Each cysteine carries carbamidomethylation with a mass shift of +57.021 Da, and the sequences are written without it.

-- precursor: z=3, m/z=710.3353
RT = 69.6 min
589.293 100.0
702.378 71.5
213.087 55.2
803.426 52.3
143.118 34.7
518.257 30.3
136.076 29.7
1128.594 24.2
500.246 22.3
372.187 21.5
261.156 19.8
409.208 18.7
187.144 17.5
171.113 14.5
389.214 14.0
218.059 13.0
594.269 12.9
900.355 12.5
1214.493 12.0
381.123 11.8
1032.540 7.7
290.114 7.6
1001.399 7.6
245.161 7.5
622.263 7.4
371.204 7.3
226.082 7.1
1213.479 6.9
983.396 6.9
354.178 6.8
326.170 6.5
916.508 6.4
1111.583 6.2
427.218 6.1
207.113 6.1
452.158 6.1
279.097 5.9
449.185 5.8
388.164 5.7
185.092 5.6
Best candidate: GIGCYAYDTPDLTLAEQNK
Assignment confidence: confident, 99%
Calculated monoisotopic mass: 2127.9783 Da | Precursor mass error: +2.7 ppm | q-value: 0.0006 | Protein's organism: Mus musculus | Stretches of unproven order: G1-I2, G3-C4, Y5-A6, Y7-D8, P10-D11, N18-K19
Peak labels:
261.16: y2
389.21: y3
518.26: y4
589.29: y5
702.38: y6
803.43: y7
916.51: y8
1128.59: y10
171.11: b2
388.16: b4
622.26: b6
900.36: b8
1001.40: b9
1213.48: b11
371.20: y3-18
372.19: y3-17
500.25: y4-18
983.40: b9-18
143.12: a2
594.27: a6
185.09: PD-28 internal
213.09: PD internal
218.06: GC internal
279.10: YD internal
326.17: PDL internal
381.12: GCY internal
427.22: TPDL internal
452.16: GCYA internal
136.08: immonium Y

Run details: organism=Mus musculus. Enzyme used for proteolysis: trypsin. MS used: Q Exactive.